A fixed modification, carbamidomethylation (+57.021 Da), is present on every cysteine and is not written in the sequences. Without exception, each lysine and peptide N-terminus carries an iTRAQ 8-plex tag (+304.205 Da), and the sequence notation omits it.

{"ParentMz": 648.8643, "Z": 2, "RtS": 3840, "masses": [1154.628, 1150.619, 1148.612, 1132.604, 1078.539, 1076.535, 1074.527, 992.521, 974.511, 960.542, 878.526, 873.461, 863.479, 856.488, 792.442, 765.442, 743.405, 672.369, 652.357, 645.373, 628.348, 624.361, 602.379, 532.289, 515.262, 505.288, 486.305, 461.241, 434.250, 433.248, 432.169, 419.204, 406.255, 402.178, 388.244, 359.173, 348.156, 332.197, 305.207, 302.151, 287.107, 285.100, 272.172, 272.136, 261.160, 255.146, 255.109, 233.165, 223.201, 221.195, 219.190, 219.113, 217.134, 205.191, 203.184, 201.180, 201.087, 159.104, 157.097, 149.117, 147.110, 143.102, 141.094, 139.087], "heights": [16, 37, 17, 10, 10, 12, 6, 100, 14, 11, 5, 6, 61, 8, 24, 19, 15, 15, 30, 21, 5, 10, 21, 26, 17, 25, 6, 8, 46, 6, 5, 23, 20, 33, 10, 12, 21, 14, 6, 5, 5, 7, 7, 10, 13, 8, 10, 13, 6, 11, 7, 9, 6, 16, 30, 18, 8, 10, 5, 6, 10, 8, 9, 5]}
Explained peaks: y2-NH3 at 255.109, y2 at 272.136, internal-AFL at 332.197, y3-NH3 at 402.178, y3 at 419.204, b2 at 505.288, y4-NH3 at 515.262, y4 at 532.289, a3 at 624.361, y5-NH3 at 628.348, y5 at 645.373, b3 at 652.357, b4 at 765.442, y6 at 792.442, y7 at 863.479, b5 at 878.526
Sequences that fit:
1) EAFLLFD(-18.01)R [85%]
2) other [15%]
Elemental formula: C55[13C]7H93N14[15N]O15
Monoisotopic mass: 1295.7181 Da
Error: -3.1 ppm
Matched intensity: 34%
Order taken from the database: D7-R8

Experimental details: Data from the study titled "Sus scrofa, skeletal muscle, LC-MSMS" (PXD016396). The sample is from Sus scrofa domesticus. Weaned piglets were fed a control diet (1.31% lysine), a lysine-deficient diet (0.83%), or a lysine-deficient diet followed by rescue with the control level, to test whether satellite cells and the mTORC1 pathway mediate lysine-driven muscle growth. Longissimus dorsi muscle from day 28 was analysed by 8-plex iTRAQ proteomics, with the three diet groups multiplexed in each run. Experimental condition: run type: fraction series; strain: Duroc x Landrace x Large White crossbred; material: longissimus dorsi skeletal muscle; multiplexed diets: control (1.31% lysine), lysine deficiency (0.83% lysine), lysine rescue, pooled reference; fraction: 12. Enzyme used for proteolysis: trypsin. Acquisition: HCD on Orbitrap Fusion.